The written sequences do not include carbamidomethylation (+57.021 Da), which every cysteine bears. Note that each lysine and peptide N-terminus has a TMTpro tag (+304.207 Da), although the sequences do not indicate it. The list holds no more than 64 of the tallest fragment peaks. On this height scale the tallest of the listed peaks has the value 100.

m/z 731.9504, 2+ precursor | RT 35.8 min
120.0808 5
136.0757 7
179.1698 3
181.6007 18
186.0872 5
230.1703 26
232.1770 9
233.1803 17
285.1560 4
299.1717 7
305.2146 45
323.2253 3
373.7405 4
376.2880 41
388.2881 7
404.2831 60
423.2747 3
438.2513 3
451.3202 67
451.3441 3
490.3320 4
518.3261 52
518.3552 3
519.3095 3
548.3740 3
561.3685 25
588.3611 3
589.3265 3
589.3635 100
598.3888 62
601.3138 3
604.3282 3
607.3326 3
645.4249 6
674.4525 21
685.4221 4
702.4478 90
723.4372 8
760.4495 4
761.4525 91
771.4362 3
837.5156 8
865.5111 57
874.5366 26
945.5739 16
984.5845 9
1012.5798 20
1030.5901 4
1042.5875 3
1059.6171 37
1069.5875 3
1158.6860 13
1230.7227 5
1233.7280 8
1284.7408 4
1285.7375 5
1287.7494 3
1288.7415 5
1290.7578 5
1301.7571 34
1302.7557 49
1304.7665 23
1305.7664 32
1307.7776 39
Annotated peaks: 451.3202 (y1); 598.3888 (y2); 761.4525 (y3); 874.5366 (y4); 945.5739 (y5); 1059.6171 (y6); 404.2831 (b1); 518.3261 (b2); 589.3635 (b3); 702.4478 (b4); 865.5111 (b5); 1012.5798 (b6); 1042.5875 (y6-NH3); 685.4221 (b4-NH3); 376.2880 (a1); 490.3320 (a2); 561.3685 (a3); 674.4525 (a4); 837.5156 (a5); 984.5845 (a6); 723.4372 (precursor-NH3++); 186.0872 (int. NA); 299.1717 (int. NAI); 120.0808 (Imm-F); 136.0757 (Imm-Y); 305.2146 (whole tag)
Rank 1: VNAIYFK (confidence 0.70); or VNALYFK (confidence 0.30)
Observed mass: 1461.886 Da

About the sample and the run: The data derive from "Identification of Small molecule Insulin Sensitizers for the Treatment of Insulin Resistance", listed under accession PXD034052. The sample originates from Mus musculus. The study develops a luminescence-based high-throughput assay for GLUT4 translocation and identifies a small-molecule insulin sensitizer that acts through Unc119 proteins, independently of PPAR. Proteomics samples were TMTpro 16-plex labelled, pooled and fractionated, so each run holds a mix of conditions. Conditions of this sample: multiplex: pooled TMTpro-16plex channels of mixed experimental conditions. Digestion: trypsin. Mass spectrometer Orbitrap Eclipse, fragmentation HCD.